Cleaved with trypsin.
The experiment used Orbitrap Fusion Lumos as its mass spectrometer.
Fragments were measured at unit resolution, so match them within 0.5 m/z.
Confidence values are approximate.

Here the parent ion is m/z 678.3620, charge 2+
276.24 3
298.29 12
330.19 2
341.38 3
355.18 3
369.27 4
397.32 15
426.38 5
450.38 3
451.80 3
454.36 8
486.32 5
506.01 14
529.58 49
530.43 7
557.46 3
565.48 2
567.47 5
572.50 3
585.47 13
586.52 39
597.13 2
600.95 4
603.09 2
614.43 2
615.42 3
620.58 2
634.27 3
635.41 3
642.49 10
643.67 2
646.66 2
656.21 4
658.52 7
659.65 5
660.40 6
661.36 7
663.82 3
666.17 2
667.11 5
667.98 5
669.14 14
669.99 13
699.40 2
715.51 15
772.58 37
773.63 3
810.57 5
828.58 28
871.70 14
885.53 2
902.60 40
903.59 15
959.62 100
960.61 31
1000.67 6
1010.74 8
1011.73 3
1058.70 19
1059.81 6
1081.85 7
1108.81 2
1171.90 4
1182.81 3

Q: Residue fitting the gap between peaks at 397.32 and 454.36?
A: With a residue mass of 57.02, glycine (G) matches the gap of 57.04.

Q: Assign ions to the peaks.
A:
y(8): 902.60
y(9): 959.62
y(10): 1058.70
y(10)^2+: 529.58
y(11)^2+: 586.52
b(3): 298.29
b(4): 397.32
b(5): 454.36
b(11): 1108.81
y(6)-18: 658.52
y(8)-17: 885.53
a(5): 426.38
p-18^2+: 669.14
y(8) isotope: 903.59
y(9) isotope: 960.61
y(10) isotope: 1059.81

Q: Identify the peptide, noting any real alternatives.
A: AIIVGPEQDANTK
Confidence: 0.99
Other possibilities: n/a

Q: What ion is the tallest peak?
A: The ion y(9) gives the peak at m/z 959.62; it corresponds to the last 9 residues (GPEQDANTK), charge 1+.

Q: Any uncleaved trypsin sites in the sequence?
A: No.

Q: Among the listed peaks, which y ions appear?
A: y8, y9, y10 and y11.